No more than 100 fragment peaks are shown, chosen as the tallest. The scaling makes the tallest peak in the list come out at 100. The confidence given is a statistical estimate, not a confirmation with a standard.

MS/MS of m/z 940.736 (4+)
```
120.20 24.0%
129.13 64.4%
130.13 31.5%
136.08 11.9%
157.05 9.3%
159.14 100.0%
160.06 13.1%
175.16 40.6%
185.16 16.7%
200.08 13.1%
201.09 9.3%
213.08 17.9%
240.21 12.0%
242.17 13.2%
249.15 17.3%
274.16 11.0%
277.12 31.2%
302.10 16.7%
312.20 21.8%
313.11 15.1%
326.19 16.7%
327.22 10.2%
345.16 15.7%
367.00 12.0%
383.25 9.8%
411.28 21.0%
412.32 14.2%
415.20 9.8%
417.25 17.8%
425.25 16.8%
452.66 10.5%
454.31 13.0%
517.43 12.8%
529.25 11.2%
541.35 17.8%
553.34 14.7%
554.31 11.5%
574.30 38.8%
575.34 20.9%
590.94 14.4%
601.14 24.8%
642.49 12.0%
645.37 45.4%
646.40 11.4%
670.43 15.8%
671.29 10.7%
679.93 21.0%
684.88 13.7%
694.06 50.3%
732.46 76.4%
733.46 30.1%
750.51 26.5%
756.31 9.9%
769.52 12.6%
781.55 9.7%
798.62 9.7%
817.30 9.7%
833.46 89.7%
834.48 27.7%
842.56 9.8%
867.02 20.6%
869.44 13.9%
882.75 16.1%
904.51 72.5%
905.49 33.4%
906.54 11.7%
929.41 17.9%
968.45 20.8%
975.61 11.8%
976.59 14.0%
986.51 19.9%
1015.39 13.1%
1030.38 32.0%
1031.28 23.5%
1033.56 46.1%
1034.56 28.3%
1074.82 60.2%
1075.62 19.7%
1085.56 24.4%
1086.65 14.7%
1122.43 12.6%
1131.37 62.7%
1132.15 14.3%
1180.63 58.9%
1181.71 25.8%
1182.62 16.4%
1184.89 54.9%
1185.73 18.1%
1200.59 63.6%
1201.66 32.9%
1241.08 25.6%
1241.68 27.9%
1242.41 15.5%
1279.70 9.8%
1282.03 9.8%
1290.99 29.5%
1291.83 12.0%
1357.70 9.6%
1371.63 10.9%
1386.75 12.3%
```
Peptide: KLGLETSAEGVDWLLAQSEKPDLVFEATSAYVHR
Certainty: 0.99
Modified residues: none; Formula: C169H263N43O54; Monoisotopic mass: 3758.9156 Da; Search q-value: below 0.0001; Precursor neutral mass: 3758.915 Da
Peak labels:
m/z 120.20: imm(F)
m/z 136.08: imm(Y)
m/z 159.14: imm(W)
m/z 175.16: y1
m/z 242.17: b2
m/z 312.20: y2
m/z 411.28: y3
m/z 417.25: y7^2
m/z 517.43: y9^2
m/z 541.35: b5
m/z 574.30: y4
m/z 590.94: y10^2
m/z 601.14: b12^2
m/z 642.49: b6
m/z 645.37: y5
m/z 646.40: y5 13C
m/z 694.06: b13^2
m/z 732.46: y6
m/z 733.46: y6 13C
m/z 750.51: b14^2
m/z 833.46: y7
m/z 834.48: y7 13C
m/z 842.56: b16^2
m/z 867.02: y15^2
m/z 904.51: y8
m/z 905.49: y8 13C
m/z 986.51: b10
m/z 1033.56: y9
m/z 1034.56: y9 13C
m/z 1074.82: y19^2
m/z 1085.56: b11
m/z 1086.65: b11 13C
m/z 1131.37: y20^2
m/z 1180.63: y10
m/z 1181.71: y10 13C
m/z 1184.89: b22^2
m/z 1200.59: b12
m/z 1201.66: b12 13C
m/z 1279.70: y11
m/z 1290.99: b24^2
m/z 1386.75: b13

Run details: Taxon: Mycolicibacterium smegmatis. Whole-cell proteomics of Mycobacterium smegmatis wild type and a nagA deletion mutant grown in 7H9 medium to mid-exponential phase. The study asks how loss of the GlcNAc-6-P deacetylase NagA changes cell wall related protein abundance. Experimental condition: material: whole cells; medium: Middlebrook 7H9; time: mid-exponential phase (OD600 0.8); genotype: wild type. Proteins were cut into peptides with trypsin. Instrument of acquisition: Orbitrap Fusion. Low-resolution MS/MS; allow 0.5 m/z on fragment masses.